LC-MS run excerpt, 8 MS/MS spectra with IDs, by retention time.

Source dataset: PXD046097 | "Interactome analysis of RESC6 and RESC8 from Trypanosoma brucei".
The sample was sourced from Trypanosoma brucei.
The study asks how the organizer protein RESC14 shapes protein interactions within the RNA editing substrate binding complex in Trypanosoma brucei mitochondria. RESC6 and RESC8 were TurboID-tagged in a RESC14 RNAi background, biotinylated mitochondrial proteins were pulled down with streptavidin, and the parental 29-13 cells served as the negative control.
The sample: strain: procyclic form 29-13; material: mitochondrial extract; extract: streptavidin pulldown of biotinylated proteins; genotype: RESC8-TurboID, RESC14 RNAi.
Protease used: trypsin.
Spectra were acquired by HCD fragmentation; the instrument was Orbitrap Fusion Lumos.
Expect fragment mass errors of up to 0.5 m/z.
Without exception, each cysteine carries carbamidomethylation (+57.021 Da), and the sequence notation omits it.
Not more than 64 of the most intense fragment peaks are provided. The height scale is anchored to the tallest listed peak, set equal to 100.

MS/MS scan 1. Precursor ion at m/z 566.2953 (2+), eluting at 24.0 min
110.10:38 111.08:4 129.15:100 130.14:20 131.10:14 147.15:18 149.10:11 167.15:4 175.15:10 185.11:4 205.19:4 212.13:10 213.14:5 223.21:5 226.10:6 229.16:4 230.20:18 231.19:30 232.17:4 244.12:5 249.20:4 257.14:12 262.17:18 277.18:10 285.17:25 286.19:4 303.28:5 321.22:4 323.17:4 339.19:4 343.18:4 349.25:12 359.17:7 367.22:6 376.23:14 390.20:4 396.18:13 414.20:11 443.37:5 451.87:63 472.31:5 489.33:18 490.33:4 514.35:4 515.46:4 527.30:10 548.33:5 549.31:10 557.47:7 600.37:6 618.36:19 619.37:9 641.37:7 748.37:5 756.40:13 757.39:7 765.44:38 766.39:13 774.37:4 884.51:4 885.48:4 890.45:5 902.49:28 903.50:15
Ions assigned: 147.15 = y1 | 262.17 = y2 | 376.23 = y3 | 489.33 = y4 | 618.36 = y5 | 765.44 = y6 | 902.49 = y7 | 451.87 = y7++ | 230.20 = b2 | 367.22 = b3 | 514.35 = b4 | 756.40 = b6 | 129.15 = y1-H2O | 244.12 = y2-H2O | 359.17 = y3-NH3 | 472.31 = y4-NH3 | 600.37 = y5-H2O | 748.37 = y6-NH3 | 884.51 = y7-H2O | 212.13 = b2-H2O | 349.25 = b3-H2O | 339.19 = a3 | 557.47 = prec-H2O++ | 110.10 = imm(H) | 490.33 = y4 isotope | 619.37 = y5 isotope | 757.39 = b6 isotope | 766.39 = y6 isotope | 903.50 = y7 isotope
Sequences that fit: {"TKHFELNDK": "99%"}
Intensity explained: 65%
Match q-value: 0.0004
Precursor neutral mass: 1130.576 Da
Residues whose order the peaks leave open: T1-K2

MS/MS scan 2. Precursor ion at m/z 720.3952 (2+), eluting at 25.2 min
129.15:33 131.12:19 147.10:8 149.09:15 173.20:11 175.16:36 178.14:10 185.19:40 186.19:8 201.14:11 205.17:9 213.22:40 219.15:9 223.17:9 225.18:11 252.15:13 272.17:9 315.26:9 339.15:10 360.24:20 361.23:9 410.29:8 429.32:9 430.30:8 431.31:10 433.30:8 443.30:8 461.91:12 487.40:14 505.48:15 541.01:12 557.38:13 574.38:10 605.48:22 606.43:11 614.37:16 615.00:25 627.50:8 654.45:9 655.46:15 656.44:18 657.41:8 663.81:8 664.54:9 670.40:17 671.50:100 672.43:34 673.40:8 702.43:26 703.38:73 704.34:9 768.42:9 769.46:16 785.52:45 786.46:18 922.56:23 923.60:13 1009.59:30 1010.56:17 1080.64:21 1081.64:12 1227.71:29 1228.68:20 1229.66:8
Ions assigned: 175.16 = y1 | 487.40 = y4 | 574.38 = y5 | 671.50 = y6 | 785.52 = y7 | 922.56 = y8 | 461.91 = y8++ | 1009.59 = y9 | 505.48 = y9++ | 1080.64 = y10 | 541.01 = y10++ | 1227.71 = y11 | 614.37 = y11++ | 213.22 = b2 | 360.24 = b3 | 431.31 = b4 | 655.46 = b6 | 769.46 = b7 | 557.38 = y5-NH3 | 654.45 = y6-NH3 | 185.19 = a2 | 627.50 = a6 | 672.43 = y6 isotope | 786.46 = y7 isotope | 923.60 = y8 isotope | 1010.56 = y9 isotope | 1081.64 = y10 isotope | 1228.68 = y11 isotope
Sequences that fit: {"IVFASHNPSPSKR": "99%"}
Intensity explained: 57%
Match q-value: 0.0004
Precursor neutral mass: 1438.776 Da
Residues whose order the peaks leave open: I1-V2, P10-K12

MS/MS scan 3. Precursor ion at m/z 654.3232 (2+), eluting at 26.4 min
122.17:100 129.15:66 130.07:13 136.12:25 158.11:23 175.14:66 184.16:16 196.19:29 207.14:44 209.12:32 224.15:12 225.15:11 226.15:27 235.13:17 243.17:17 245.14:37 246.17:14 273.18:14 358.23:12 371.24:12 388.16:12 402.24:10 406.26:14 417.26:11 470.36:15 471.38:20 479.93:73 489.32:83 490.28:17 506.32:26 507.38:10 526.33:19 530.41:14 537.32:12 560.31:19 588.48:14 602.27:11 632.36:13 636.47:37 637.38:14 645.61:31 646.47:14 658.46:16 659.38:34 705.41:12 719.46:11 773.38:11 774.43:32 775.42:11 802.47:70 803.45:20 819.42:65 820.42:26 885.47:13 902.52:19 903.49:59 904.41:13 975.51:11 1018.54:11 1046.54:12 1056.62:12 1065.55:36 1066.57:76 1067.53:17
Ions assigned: 175.14 = y1 | 489.32 = y5 | 705.41 = y7 | 802.47 = y8 | 479.93 = y9++ | 537.32 = y10++ | 235.13 = b2 | 506.32 = b4 | 819.42 = b7 | 975.51 = b9 | 1046.54 = b10 | 158.11 = y1-NH3 | 245.14 = y2-NH3 | 207.14 = a2 | 1018.54 = a10 | 645.61 = prec-H2O++ | 490.28 = y5 isotope | 507.38 = b4 isotope | 803.45 = y8 isotope | 820.42 = b7 isotope
Sequences that fit: {"SFDRPTDVGASR": "99%"}
Intensity explained: 40%
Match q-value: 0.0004
Precursor neutral mass: 1306.632 Da
Residues whose order the peaks leave open: S1-F2, T6-D7, V8-G9

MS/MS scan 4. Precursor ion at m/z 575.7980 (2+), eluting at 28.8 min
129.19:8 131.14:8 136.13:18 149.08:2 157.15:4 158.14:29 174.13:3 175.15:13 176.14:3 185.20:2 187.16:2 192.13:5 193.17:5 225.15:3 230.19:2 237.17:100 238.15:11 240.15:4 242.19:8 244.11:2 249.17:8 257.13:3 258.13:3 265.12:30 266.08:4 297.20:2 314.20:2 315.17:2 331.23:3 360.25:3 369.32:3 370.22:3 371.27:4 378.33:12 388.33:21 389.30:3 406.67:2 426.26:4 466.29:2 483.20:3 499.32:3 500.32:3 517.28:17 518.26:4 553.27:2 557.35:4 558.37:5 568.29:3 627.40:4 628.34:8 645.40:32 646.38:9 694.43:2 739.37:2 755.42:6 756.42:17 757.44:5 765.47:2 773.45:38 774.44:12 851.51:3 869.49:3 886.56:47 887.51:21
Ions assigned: 175.15 = y1 | 331.23 = y3 | 388.33 = y4 | 517.28 = y5 | 645.40 = y6 | 773.45 = y7 | 886.56 = y8 | 265.12 = b2 | 378.33 = b3 | 157.15 = y1-H2O | 158.14 = y1-NH3 | 371.27 = y4-NH3 | 499.32 = y5-H2O | 500.32 = y5-NH3 | 627.40 = y6-H2O | 628.34 = y6-NH3 | 755.42 = y7-H2O | 756.42 = y7-NH3 | 869.49 = y8-NH3 | 360.25 = b3-H2O | 237.17 = a2 | 136.13 = imm(Y) | 389.30 = y4 isotope | 518.26 = y5 isotope | 646.38 = y6 isotope | 757.44 = y7-NH3 isotope | 774.44 = y7 isotope | 887.51 = y8 isotope
Sequences that fit: {"TYLQQEGGVR": "99%"}
Intensity explained: 78%
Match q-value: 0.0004
Precursor neutral mass: 1149.581 Da
Residues whose order the peaks leave open: T1-Y2, G8-V9

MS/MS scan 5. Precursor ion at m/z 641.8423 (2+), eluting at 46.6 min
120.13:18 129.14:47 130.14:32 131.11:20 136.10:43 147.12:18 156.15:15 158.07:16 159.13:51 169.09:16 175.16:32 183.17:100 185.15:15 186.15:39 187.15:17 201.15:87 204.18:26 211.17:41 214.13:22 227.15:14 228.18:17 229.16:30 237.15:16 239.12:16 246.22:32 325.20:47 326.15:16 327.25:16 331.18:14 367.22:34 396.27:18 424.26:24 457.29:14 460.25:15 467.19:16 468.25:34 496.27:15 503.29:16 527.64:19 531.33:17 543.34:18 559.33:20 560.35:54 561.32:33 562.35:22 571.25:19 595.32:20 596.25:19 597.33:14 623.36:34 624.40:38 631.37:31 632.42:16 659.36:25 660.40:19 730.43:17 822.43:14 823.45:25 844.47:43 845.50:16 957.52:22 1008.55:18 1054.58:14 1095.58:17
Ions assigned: 147.12 = y1 | 204.18 = y2 | 367.22 = y3 | 468.25 = y4 | 631.37 = y5 | 730.43 = y6 | 844.47 = y7 | 957.52 = y8 | 1054.58 = y9 | 229.16 = b2 | 129.14 = y1-H2O | 186.15 = y2-H2O | 211.17 = b2-H2O | 201.15 = a2 | 136.10 = imm(Y) | 632.42 = y5 isotope | 845.50 = y7 isotope
Sequences that fit: {"EVPLNVYTYGK": "99%"}
Intensity explained: 34%
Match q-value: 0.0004
Precursor neutral mass: 1281.670 Da
Residues whose order the peaks leave open: E1-V2

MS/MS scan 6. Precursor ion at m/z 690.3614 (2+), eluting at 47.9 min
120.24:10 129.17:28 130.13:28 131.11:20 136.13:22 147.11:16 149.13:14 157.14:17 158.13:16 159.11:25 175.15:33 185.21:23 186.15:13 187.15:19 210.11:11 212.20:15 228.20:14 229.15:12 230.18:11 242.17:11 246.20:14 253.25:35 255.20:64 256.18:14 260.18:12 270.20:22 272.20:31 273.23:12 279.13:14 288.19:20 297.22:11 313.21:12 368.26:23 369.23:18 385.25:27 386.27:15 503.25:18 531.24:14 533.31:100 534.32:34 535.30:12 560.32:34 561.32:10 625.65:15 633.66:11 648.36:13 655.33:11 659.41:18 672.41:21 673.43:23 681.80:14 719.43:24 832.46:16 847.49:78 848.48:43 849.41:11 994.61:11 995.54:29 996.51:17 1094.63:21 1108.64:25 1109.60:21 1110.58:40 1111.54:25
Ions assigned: 175.15 = y1 | 272.20 = y2 | 386.27 = y3 | 533.31 = y4 | 648.36 = y5 | 719.43 = y6 | 832.46 = y7 | 995.54 = y8 | 1110.58 = y9 | 270.20 = b2 | 385.25 = b3 | 847.49 = b7 | 994.61 = b8 | 1108.64 = b9 | 157.14 = y1-H2O | 255.20 = y2-NH3 | 253.25 = b2-NH3 | 531.24 = b4-NH3 | 242.17 = a2 | 368.26 = b3-NH3 or y3-H2O | 120.24 = imm(F) | 136.13 = imm(Y) | 534.32 = y4 isotope | 848.48 = b7 isotope | 996.51 = y8 isotope | 1109.60 = b9 isotope | 1111.54 = y9 isotope
Sequences that fit: {"IRDYLADFNPR": "99%"}
Intensity explained: 57%
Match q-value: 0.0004
Precursor neutral mass: 1378.708 Da
Residues whose order the peaks leave open: I1-R2

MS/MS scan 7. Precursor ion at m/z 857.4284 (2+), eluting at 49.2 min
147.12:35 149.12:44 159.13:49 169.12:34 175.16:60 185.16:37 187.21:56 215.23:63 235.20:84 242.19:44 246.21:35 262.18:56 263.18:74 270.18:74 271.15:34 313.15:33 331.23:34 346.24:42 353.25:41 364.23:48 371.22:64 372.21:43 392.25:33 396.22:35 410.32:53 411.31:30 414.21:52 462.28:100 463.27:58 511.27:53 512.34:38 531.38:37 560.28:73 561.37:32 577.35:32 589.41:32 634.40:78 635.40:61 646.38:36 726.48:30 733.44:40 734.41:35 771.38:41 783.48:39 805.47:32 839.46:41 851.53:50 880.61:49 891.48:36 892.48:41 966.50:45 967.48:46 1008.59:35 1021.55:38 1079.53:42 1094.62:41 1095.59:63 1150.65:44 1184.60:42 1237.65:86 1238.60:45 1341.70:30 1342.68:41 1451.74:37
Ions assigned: 147.12 = y1 | 589.41 = y5 | 851.53 = y7 | 966.50 = y8 | 1079.53 = y9 | 1150.65 = y10 | 1237.65 = y11 | 1451.74 = y13 | 726.48 = y13++ | 263.18 = b2 | 364.23 = b3 | 346.24 = b3-H2O | 235.20 = a2 | 1238.60 = y11 isotope
Sequences that fit: {"YVTLSAIDFDRDGNK": "99%"}
Intensity explained: 23%
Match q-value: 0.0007
Precursor neutral mass: 1712.842 Da
Residues whose order the peaks leave open: Y1-V2, F9-D10, R11-N14

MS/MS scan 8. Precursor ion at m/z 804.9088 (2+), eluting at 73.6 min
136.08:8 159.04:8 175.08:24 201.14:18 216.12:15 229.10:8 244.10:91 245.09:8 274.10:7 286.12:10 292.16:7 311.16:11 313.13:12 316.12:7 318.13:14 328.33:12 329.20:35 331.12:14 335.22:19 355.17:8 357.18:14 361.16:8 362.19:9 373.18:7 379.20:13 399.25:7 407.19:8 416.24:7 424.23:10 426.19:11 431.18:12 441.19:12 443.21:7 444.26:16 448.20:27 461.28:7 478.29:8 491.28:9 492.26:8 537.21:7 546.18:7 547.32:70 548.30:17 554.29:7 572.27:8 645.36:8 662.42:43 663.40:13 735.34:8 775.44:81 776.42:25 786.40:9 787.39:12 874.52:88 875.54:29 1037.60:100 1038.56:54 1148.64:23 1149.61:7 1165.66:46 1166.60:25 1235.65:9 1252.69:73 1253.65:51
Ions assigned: 175.08 = y1 | 335.22 = y2 | 448.20 = y3 | 547.32 = y4 | 662.42 = y5 | 775.44 = y6 | 874.52 = y7 | 1037.60 = y8 | 1165.66 = y9 | 1252.69 = y10 | 244.10 = b3 | 357.18 = b4 | 444.26 = b5 | 572.27 = b6 | 735.34 = b7 | 318.13 = y2-NH3 | 431.18 = y3-NH3 | 645.36 = y5-NH3 | 1148.64 = y9-NH3 | 1235.65 = y10-NH3 | 426.19 = b5-H2O | 554.29 = b6-H2O | 216.12 = a3 | 329.20 = a4 | 416.24 = a5 | 136.08 = imm(Y) | 548.30 = y4 isotope | 663.40 = y5 isotope | 776.42 = y6 isotope | 875.54 = y7 isotope | 1038.56 = y8 isotope | 1149.61 = y9-NH3 isotope | 1166.60 = y9 isotope | 1253.65 = y10 isotope
Sequences that fit: {"AGDLSQYVIDVLCR": "99%"}
Intensity explained: 80%
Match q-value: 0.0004
Precursor neutral mass: 1607.803 Da
Residues whose order the peaks leave open: A1-D3